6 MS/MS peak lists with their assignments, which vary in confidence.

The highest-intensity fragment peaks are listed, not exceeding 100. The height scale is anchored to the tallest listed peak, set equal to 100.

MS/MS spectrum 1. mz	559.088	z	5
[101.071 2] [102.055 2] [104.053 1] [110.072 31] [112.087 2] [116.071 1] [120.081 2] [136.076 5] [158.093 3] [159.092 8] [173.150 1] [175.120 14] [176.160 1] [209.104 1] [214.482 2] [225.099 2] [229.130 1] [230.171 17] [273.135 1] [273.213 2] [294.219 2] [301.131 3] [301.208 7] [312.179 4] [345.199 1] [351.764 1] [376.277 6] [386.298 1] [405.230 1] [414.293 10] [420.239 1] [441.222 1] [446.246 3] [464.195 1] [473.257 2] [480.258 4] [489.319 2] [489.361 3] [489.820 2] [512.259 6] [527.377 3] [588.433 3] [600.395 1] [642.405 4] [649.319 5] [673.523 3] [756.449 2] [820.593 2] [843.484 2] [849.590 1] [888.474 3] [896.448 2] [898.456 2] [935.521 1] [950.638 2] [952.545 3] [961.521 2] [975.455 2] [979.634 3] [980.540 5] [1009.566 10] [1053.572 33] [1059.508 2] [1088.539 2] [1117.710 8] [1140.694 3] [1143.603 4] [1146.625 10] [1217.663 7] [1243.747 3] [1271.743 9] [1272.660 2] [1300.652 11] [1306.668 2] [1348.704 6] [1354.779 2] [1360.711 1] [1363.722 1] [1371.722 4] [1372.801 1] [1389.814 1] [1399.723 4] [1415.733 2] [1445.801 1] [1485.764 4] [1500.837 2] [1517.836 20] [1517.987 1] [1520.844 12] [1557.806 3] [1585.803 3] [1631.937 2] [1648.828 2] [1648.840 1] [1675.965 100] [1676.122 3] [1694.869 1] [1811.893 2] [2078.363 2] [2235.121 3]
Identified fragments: 175.120 (y1); 480.258 (y4); 952.545 (y6); 1009.566 (y7); 1146.625 (y8); 1217.663 (y9); 1348.704 (y10); 1485.764 (y11); 1648.828 (y12); 1811.893 (y13); 301.208 (b1); 414.293 (b2); 527.377 (b3); 642.405 (b4); 756.449 (b5); 843.484 (b6); 980.540 (b7); 1143.603 (b8); 1306.668 (b9); 158.093 (y1-NH3); 935.521 (y6-NH3); 1300.652 (b19-NH3++); 273.213 (a1); 386.298 (a2); 464.195 (internal HYY); 104.053 (imm(M)); 110.072 (imm(H)); 112.087 (imm(R-NH3)); 120.081 (imm(F)); 136.076 (imm(Y)); 230.171 (intact tag)
Likeliest peptide: [+229.1629]-ALLN[+0.9840]NSHYYHMAHGK[+229.1629]DFASR
ID confidence: strong
Lower-ranked matches: [+229.1629]-ALLNN[+0.9840]SHYYHMAHGK[+229.1629]DFASR - very weak
Bonds covered: 16 of 19
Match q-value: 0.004

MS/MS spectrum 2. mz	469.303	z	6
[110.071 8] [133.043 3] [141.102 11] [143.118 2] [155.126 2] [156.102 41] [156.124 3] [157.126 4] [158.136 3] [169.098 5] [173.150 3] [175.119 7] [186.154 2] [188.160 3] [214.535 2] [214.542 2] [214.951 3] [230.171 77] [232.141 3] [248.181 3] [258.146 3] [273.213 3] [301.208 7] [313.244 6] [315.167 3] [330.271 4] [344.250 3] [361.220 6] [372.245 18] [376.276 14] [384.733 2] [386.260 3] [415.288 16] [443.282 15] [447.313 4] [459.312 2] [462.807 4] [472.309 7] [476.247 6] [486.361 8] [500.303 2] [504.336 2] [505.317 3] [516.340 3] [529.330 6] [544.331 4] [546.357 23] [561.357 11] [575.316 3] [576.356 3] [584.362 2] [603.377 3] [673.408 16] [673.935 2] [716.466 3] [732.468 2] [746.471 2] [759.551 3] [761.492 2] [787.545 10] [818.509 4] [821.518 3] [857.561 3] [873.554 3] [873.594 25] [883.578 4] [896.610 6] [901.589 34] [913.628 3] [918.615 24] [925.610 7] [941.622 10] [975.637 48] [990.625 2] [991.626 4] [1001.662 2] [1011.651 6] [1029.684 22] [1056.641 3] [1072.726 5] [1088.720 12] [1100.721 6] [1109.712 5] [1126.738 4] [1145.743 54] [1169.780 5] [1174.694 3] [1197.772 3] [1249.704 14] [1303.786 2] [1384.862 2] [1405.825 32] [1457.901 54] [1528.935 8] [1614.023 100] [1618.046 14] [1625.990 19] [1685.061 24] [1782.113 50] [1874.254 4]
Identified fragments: 376.276 (y1); 505.317 (y2); 576.356 (y3); 673.408 (y4); 1614.023 (y8); 1685.061 (y9); 1782.113 (y10); 315.167 (b4); 1029.684 (b6); 1126.738 (b7); 1197.772 (b8); 1109.712 (b7-NH3); 1169.780 (a8); 584.362 (internal PEK[+229.1629]); 913.628 (internal TK[+229.1629]K[+229.1629]P); 941.622 (internal PEK[+229.1629]K[+229.1629]); 230.171 (intact tag)
Likeliest peptide: AAATK[+229.1629]K[+229.1629]PAPEK[+229.1629]K[+229.1629]PAEK[+229.1629]
ID confidence: very strong
Bonds covered: 8 of 15
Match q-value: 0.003

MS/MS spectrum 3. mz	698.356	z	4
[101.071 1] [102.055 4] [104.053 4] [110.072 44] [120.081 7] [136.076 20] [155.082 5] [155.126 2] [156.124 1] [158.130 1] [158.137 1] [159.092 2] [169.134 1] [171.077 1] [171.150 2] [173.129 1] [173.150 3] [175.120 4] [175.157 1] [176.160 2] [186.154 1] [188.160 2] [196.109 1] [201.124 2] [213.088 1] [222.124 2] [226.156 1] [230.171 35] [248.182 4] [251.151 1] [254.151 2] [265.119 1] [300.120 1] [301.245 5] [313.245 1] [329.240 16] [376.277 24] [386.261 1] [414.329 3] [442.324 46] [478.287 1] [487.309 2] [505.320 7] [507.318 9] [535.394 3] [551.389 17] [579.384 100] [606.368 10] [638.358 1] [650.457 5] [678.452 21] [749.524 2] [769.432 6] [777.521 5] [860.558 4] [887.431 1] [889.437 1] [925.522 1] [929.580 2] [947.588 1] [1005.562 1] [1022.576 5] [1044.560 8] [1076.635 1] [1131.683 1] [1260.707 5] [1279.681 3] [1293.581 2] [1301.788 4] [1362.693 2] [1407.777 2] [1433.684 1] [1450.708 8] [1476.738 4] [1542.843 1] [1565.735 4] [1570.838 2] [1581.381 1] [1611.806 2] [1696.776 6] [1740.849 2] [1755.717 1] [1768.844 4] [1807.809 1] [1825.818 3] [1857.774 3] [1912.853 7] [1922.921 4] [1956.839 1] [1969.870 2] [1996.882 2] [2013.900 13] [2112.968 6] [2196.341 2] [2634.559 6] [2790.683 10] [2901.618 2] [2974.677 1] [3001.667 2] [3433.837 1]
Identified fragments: 376.277 (y1); 505.320 (y2); 606.368 (y3); 769.432 (y4); 925.522 (y6); 1022.576 (y7); 1565.735 (y11); 1696.776 (y12); 1825.818 (y13); 1912.853 (y14); 2013.900 (y15); 2112.968 (y16); 329.240 (b1); 442.324 (b2); 579.384 (b3); 678.452 (b4); 777.521 (b5); 1362.693 (b10); 1476.738 (b11); 1768.844 (b13); 1922.921 (b15); 487.309 (y2-H2O); 1807.809 (y13-H2O); 1996.882 (y15-NH3); 860.558 (b6-H2O); 947.588 (b7-H2O); 1076.635 (b8-H2O); 301.245 (a1); 414.329 (a2); 551.389 (a3); 650.457 (a4); 749.524 (a5); 1740.849 (a13); 155.082 (internal PG); 173.129 (internal VT-CO); 201.124 (internal VT); 251.151 (internal IH); 254.151 (internal PGV); 265.119 (internal YT); 102.055 (imm(E)); 104.053 (imm(M)); 110.072 (imm(H)); 136.076 (imm(Y)); 230.171 (intact tag)
Likeliest peptide: [+229.1629]-VIHVVTSEMDNYEPGVYTEK[+229.1629] and a sodium ion in place of a proton (+21.982 Da), position not fixed by the fragments
ID confidence: strong

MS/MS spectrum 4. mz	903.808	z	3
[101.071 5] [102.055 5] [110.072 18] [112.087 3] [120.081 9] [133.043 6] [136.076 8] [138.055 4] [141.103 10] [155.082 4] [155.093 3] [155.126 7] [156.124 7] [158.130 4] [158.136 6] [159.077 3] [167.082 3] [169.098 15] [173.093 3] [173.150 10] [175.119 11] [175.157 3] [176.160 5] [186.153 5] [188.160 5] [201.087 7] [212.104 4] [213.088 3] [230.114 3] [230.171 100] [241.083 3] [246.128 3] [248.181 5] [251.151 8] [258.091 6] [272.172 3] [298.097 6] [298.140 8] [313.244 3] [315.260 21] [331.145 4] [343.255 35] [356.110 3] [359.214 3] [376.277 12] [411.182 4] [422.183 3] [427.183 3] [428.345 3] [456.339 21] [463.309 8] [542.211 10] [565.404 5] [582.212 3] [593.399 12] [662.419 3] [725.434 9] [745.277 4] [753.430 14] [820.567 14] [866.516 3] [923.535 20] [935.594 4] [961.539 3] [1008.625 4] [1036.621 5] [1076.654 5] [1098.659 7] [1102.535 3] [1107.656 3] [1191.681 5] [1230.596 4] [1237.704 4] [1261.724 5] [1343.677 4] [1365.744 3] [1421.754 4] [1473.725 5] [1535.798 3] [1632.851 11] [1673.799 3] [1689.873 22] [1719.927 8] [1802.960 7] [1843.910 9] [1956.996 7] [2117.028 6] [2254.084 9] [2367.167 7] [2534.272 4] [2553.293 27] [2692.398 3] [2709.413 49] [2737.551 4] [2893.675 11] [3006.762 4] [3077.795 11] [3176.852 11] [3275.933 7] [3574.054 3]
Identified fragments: 175.119 (y1); 422.183 (y3); 582.212 (y4); 745.277 (y5); 1102.535 (y6); 1230.596 (y7); 1343.677 (y8); 343.255 (b1); 456.339 (b2); 593.399 (b3); 753.430 (b4); 866.516 (b5); 923.535 (b6); 1036.621 (b7); 1107.656 (b8); 1365.744 (b10); 315.260 (a1); 428.345 (a2); 565.404 (a3); 725.434 (a4); 1008.625 (a7); 331.145 (internal C[+57.0215]LG); 411.182 (internal LHC[+57.0215]); 101.071 (imm(Q)); 102.055 (imm(E)); 110.072 (imm(H)); 112.087 (imm(R-NH3)); 133.043 (imm(C(cam))); 136.076 (imm(Y)); 230.171 (intact tag)
Likeliest peptide: [+229.1629]-ILHC[+57.0215]LGLAEEIQK[+229.1629]YC[+57.0215]C[+57.0215]SR selected as M+1
ID confidence: very strong
Bonds covered: 15 of 17
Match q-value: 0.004

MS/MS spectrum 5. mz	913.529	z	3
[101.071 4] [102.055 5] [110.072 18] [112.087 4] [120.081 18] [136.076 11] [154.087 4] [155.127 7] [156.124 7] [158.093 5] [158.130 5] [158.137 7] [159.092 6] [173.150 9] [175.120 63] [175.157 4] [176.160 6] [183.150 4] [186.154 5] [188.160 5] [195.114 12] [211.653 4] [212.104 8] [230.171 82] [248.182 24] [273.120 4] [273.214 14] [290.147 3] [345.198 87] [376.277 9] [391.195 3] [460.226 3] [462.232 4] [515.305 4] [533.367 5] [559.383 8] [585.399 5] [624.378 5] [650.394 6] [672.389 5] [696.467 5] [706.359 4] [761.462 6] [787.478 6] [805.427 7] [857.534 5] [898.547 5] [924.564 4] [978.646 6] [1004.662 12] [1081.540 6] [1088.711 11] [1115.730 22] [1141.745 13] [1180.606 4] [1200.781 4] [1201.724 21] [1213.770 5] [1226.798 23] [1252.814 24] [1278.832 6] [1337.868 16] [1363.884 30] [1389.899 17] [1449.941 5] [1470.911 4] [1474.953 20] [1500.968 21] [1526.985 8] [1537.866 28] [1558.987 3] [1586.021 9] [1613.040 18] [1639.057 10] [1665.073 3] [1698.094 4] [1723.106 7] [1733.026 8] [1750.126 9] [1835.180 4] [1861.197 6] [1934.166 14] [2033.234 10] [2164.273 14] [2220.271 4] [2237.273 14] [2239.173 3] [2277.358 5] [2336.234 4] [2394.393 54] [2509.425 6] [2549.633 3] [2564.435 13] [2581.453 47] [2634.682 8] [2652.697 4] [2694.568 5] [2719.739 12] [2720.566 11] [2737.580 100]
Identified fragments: 175.120 (y1); 290.147 (y2); 391.195 (y3); 462.232 (y4); 706.359 (y6); 805.427 (y7); 1081.540 (y9); 1180.606 (y10); 1537.866 (y11); 2394.393 (y17); 345.198 (b1); 515.305 (b3); 1201.724 (b7); 1558.987 (b8); 1934.166 (b11); 2033.234 (b12); 2164.273 (b13); 2277.358 (b14); 158.093 (y1-NH3); 273.120 (y2-NH3); 102.055 (imm(E)); 112.087 (imm(R-NH3)); 120.081 (imm(F)); 230.171 (intact tag)
Likeliest peptide: [+229.1629]-N[+0.9840]GIIK[+229.1629]TDK[+229.1629]VFEVMLATDR
ID confidence: very strong
Bonds covered: 12 of 17
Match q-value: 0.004

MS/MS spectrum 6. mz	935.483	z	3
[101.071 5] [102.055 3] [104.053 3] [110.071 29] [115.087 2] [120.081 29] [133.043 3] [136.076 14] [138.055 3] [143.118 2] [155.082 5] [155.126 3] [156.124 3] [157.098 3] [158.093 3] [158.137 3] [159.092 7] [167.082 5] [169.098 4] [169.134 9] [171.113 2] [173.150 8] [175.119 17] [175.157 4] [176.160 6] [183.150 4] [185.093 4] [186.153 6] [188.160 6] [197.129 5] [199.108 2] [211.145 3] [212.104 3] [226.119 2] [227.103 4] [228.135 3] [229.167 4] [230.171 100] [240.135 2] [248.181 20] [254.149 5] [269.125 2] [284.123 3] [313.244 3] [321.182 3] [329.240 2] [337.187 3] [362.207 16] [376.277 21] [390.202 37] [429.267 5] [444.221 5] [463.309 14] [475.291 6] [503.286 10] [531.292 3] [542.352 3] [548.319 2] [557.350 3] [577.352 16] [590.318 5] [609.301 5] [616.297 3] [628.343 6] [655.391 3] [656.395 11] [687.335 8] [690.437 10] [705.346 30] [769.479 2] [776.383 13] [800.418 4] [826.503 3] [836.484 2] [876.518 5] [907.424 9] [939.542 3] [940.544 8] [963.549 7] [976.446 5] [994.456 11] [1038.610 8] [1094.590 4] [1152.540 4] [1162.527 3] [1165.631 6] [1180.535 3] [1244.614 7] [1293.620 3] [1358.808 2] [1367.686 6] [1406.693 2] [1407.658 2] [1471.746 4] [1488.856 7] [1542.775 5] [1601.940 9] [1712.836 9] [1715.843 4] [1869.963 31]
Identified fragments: 376.277 (y1); 390.202 (b1); 503.286 (b2); 590.318 (b3); 705.346 (b4); 776.383 (b5); 907.424 (b6); 994.456 (b7); 1180.535 (b8); 1293.620 (b9); 1407.658 (b10); 687.335 (b4-H2O); 976.446 (b7-H2O); 1162.527 (b8-H2O); 362.207 (a1); 475.291 (a2); 1152.540 (a8); 101.071 (imm(Q)); 104.053 (imm(M)); 133.043 (imm(C(cam))); 159.092 (imm(W)); 230.171 (intact tag)
Likeliest peptide: [+229.1629]-C[+57.0215]ISDAMSWLNSK[+229.1629]M[+15.9949]NAQNK[+229.1629] selected as M+3
ID confidence: weak
Lower-ranked matches: [+229.1629]-C[+57.0215]ISDAMSWLNSK[+229.1629]M[+15.9949]NAQN[+0.9840]K[+229.1629] selected as M+2 - very weak; [+229.1629]-C[+57.0215]ISDAMSWLNSK[+229.1629]M[+15.9949]N[+0.9840]AQNK[+229.1629] selected as M+2 - very weak; [+229.1629]-C[+57.0215]ISDAMSWLNSK[+229.1629]M[+15.9949]NAQ[+0.9840]NK[+229.1629] selected as M+2 - very weak

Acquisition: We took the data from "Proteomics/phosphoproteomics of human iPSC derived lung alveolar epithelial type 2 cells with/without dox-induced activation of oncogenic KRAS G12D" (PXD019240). Species sampled: Homo sapiens. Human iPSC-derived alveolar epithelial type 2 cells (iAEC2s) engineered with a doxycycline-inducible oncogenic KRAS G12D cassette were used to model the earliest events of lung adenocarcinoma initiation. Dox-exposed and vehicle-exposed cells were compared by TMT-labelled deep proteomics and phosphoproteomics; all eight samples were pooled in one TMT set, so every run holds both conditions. The protein sample was treated with trypsin for digestion. The instrument in this experiment was Q Exactive HF-X. Where isotope peaks gave a fragment's charge, it was converted to its singly charged m/z.